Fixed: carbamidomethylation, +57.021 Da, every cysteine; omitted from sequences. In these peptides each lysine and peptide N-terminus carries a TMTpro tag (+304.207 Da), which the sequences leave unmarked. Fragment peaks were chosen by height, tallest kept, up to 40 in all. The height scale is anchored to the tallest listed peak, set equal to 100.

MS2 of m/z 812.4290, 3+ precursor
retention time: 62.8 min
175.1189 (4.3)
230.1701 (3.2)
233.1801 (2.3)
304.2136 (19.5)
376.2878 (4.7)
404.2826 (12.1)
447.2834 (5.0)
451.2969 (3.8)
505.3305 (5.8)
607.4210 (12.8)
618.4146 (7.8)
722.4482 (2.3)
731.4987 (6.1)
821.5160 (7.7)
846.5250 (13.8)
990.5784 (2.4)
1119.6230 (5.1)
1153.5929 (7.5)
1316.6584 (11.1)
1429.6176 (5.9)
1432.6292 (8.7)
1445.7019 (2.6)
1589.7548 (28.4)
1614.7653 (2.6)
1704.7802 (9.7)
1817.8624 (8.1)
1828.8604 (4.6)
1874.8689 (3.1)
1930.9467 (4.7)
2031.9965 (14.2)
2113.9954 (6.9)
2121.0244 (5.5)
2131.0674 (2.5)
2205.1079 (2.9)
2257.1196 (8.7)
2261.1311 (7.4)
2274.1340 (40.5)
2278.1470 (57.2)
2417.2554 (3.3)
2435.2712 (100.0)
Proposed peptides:
- VTLLDGSEYGCDVDKR	0.99
Chemical formula: C92[13C]14H173N23[15N]4O35S
Calculated monoisotopic mass: 2434.2659 Da
Intensity explained: 64%
Cleavages seen: 12 of 15
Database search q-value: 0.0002
Observed mass: 2434.265 Da
Interpreted peaks:
175.1189 (4.3) y1
230.1701 (3.2) unknown
233.1801 (2.3) unknown
304.2136 (19.5) y2 2+
376.2878 (4.7) a1
404.2826 (12.1) b1
447.2834 (5.0) unknown
451.2969 (3.8) unknown
505.3305 (5.8) b2
607.4210 (12.8) y2
618.4146 (7.8) b3
722.4482 (2.3) y3
731.4987 (6.1) b4
821.5160 (7.7) y4
846.5250 (13.8) b5
990.5784 (2.4) b7
1119.6230 (5.1) b8
1153.5929 (7.5) y7
1316.6584 (11.1) y8
1429.6176 (5.9) unknown
1432.6292 (8.7) unknown
1445.7019 (2.6) y9
1589.7548 (28.4) y11
1614.7653 (2.6) b12
1704.7802 (9.7) y12
1817.8624 (8.1) y13
1828.8604 (4.6) b14
1874.8689 (3.1) unknown
1930.9467 (4.7) y14
2031.9965 (14.2) y15
2113.9954 (6.9) unknown
2121.0244 (5.5) unknown
2131.0674 (2.5) unknown
2205.1079 (2.9) unknown
2257.1196 (8.7) unknown
2261.1311 (7.4) unknown
2274.1340 (40.5) unknown
2278.1470 (57.2) unknown
2417.2554 (3.3) unknown
2435.2712 (100.0) precursor

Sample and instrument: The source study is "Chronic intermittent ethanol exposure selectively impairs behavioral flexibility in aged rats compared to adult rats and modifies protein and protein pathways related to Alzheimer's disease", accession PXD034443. Sampled organism(s): Rattus norvegicus. Experimental condition: material: hippocampus; time: aged (70 weeks old at start); tmt mix: ethanol gavage and water gavage rats; fraction: 1. Cleaved with trypsin. Run on Q Exactive HF.